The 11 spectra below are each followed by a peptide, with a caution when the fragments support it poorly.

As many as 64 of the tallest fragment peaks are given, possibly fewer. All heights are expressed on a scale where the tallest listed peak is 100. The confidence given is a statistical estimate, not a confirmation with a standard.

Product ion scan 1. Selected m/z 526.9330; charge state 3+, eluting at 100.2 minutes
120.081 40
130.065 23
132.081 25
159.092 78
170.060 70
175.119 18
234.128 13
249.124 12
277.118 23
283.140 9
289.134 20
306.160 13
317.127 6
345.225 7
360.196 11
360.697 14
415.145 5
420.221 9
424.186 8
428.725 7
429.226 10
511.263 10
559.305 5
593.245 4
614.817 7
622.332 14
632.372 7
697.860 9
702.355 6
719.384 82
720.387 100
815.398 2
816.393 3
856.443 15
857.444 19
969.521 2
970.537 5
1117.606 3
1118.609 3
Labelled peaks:
175.119 y1 +R
622.332 y5
719.384 y6 +P
360.196 y6^2
856.443 y7 +H
428.725 y7^2
969.521 y8 +L
420.221 y3-17
702.355 y6-17
306.160 a2
249.124 internal FE-28
277.118 internal FE
283.140 internal PGQ
424.186 internal FEF
120.081 imm F
159.092 imm W
ID: WFEFLHPGQVYR [90%]
Precursor error: -0.5 ppm; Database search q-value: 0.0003; Order taken from the database: W1-F4, G8-Y11

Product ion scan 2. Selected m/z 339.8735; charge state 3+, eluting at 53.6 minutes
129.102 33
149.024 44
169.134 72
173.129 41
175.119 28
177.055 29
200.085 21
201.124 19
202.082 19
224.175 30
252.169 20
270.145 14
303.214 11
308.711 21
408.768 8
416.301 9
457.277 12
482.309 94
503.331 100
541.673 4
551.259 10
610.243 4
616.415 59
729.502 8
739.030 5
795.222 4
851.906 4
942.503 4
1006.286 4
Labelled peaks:
175.119 y1 +R
303.214 y2 +K
416.301 y3 +I
503.331 y4 +S
252.169 y4^2
616.415 y5 +I
308.711 y5^2
729.502 y6 +L
408.768 y7^2 +S
202.082 b2 +SN
457.277 y8-17^2
173.129 internal SL-28
201.124 internal SL
ID: SNSLISIKR [99%]
Precursor error: +0.8 ppm; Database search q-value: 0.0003; Order taken from the database: S1-N2

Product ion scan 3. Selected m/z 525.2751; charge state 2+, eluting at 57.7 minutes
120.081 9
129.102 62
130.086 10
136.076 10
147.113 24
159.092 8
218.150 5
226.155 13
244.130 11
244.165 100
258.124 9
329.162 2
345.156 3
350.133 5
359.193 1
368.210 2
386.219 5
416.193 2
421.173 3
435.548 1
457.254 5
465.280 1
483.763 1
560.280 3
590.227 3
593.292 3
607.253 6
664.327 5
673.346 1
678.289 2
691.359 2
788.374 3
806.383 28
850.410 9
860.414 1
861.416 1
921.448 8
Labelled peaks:
147.113 y1 +K
244.165 y2 +P
359.193 y3 +D
593.292 y5 +SF
664.327 y6 +A
850.410 y7 +W
921.448 y8 +A
386.219 b3 +KAW
457.254 b4 +A
691.359 b6 +SF
806.383 b7 +D
129.102 y1-18
130.086 y1-17
226.155 y2-18
368.210 b3-18
673.346 b6-18
788.374 b7-18
258.124 internal AW
329.162 internal AWA
345.156 internal WAS
350.133 internal SFD
416.193 internal AWAS
421.173 internal ASFD
120.081 imm F
159.092 imm W
ID: KAWASFDPK [99%]
Precursor error: +1.4 ppm; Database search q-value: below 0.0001; Order taken from the database: S5-F6

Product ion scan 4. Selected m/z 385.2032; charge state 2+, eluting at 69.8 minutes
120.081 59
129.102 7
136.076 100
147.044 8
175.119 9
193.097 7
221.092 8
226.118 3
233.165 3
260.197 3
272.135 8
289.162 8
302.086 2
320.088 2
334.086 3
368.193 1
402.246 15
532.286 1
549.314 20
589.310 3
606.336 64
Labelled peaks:
175.119 y1 +R
289.162 y3 +GG
549.314 y5 +IF
221.092 b2 +GY
272.135 y3-17
532.286 y5-17
193.097 a2
120.081 imm F
136.076 imm Y
ID: GYIFGGR [65%]; alternatively YGIFGGR [10%]; alternatively another sequence or form [25%]

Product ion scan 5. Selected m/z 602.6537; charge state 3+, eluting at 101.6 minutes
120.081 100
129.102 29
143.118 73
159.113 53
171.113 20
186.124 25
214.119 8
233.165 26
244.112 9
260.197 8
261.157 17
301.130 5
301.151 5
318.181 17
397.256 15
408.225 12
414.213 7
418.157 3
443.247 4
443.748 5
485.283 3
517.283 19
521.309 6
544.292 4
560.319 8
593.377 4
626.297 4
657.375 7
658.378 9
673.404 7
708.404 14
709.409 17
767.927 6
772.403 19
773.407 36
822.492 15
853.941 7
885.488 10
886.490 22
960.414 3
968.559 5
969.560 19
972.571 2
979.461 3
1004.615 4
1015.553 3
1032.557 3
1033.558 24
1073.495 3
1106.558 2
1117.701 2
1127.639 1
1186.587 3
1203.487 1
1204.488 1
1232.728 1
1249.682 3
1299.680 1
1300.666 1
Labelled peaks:
886.490 y7
443.748 y7^2
773.407 b7
1033.558 b9 +FL
517.283 b9^2
129.102 y1-18
1015.553 b9-18
120.081 imm F
ID: SKSIIDEFLHINDFK [55%]; alternatively another sequence or form [45%]

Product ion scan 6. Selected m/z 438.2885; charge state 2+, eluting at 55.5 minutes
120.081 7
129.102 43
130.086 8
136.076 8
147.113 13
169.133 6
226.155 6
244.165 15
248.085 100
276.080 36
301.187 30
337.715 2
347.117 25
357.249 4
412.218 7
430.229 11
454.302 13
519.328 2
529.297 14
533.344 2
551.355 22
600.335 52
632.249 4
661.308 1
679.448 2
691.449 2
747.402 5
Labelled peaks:
147.113 y1 +K
244.165 y2 +P
357.249 y3 +I
454.302 y4 +P
551.355 y5 +P
519.328 b5
129.102 y1-18
130.086 y1-17
226.155 y2-18
ID: KVPPPIPK [99%]
Precursor error: -1.8 ppm; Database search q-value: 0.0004; Order taken from the database: K1-P3

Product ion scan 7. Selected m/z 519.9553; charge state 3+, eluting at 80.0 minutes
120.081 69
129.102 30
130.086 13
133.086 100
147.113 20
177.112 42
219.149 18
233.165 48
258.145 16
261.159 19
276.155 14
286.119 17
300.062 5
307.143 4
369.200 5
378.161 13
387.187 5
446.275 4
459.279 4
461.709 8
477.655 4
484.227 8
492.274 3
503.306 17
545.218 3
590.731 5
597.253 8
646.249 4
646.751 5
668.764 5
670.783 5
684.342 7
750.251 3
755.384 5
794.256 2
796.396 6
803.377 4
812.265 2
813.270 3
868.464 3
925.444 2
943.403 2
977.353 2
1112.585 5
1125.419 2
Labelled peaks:
369.200 y3 +GHR
484.227 y4 +D
684.342 y6 +SL
755.384 y7 +A
868.464 y8 +L
1112.585 y10 +PF
446.275 b4
219.149 a2
387.187 internal ASLD
120.081 imm F
ID: VFAKPFLASLDGHR [90%]
Precursor error: -1.5 ppm; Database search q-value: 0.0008; Order taken from the database: V1-K4, P5-F6, S9-L10, G12-R14

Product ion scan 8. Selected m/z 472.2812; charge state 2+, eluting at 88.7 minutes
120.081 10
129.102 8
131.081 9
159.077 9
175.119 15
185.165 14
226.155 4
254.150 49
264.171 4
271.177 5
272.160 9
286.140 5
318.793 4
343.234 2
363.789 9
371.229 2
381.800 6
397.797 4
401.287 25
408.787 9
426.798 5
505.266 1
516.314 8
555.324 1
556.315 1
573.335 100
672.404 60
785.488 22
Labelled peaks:
175.119 y1 +R
401.287 y3 +IL
516.314 y4 +D
573.335 y5 +G
672.404 y6 +V
785.488 y7 +L
159.077 b2 +GT
272.160 b3 +L
371.229 b4 +V
271.177 y2-17
555.324 y5-18
254.150 b3-18
131.081 a2
343.234 a4
286.140 internal GDI
ID: GTLVGDILR [99%]
Precursor error: -2.1 ppm; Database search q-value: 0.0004; Order taken from the database: G1-T2

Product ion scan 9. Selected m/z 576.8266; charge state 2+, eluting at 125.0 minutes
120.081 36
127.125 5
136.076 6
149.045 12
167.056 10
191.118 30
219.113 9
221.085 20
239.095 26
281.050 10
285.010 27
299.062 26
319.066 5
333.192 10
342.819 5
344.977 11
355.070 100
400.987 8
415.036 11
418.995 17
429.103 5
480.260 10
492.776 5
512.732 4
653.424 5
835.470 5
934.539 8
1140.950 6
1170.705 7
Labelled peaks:
333.192 y2 +WK
480.260 y3 +F
835.470 y6 +ELL
934.539 y7 +V
219.113 b2 +AF
191.118 a2
120.081 imm F
ID: AFVELLFWK [99%]
Precursor error: +0.6 ppm; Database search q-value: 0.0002; Order taken from the database: A1-F2, E4-L6, W8-K9

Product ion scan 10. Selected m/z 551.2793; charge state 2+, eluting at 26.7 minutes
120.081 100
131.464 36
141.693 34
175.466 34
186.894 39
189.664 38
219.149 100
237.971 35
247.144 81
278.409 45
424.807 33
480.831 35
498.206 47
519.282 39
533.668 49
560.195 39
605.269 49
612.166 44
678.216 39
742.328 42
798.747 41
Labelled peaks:
605.269 y5
742.328 y6 +H
247.144 b2 +FV
219.149 a2
519.282 p-64^2
120.081 imm F
ID: FVIHHSM(ox)SK [90%]
Precursor error: +0.3 ppm; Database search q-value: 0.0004; Order taken from the database: F1-V2, H5-K9

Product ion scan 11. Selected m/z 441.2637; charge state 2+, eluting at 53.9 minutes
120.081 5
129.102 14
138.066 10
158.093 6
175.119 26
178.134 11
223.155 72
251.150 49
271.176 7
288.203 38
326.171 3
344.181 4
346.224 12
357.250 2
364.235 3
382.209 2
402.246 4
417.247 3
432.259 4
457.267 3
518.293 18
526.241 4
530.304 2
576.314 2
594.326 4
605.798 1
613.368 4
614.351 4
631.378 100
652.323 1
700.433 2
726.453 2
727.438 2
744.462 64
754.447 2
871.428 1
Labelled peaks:
175.119 y1 +R
288.203 y2 +I
417.247 y3 +E
518.293 y4 +T
631.378 y5 +L
744.462 y6 +L
251.150 b2 +HL
364.235 b3 +L
594.326 b5 +TE
158.093 y1-17
271.176 y2-17
613.368 y5-18
614.351 y5-17
726.453 y6-18
727.438 y6-17
346.224 b3-18
576.314 b5-18
223.155 a2
432.259 p-18^2
326.171 internal LTE-18
344.181 internal LTE
457.267 internal LLTE
ID: HLLTEIR [99%]
Precursor error: -0.2 ppm; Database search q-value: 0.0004; Order taken from the database: none

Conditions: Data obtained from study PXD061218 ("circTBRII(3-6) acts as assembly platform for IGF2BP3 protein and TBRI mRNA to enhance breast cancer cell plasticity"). Sample: Homo sapiens. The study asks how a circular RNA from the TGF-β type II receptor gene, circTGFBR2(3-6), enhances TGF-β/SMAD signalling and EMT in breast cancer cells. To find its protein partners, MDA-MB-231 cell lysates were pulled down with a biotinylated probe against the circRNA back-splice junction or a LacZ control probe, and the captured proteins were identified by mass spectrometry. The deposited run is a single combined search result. Experimental condition: strain: MDA-MB-231; material: cell lysate; extract: RNA pull-down with biotinylated antisense probe, on-bead tryptic digest. enzyme=trypsin. Measured on Orbitrap Exploris 480 (HCD).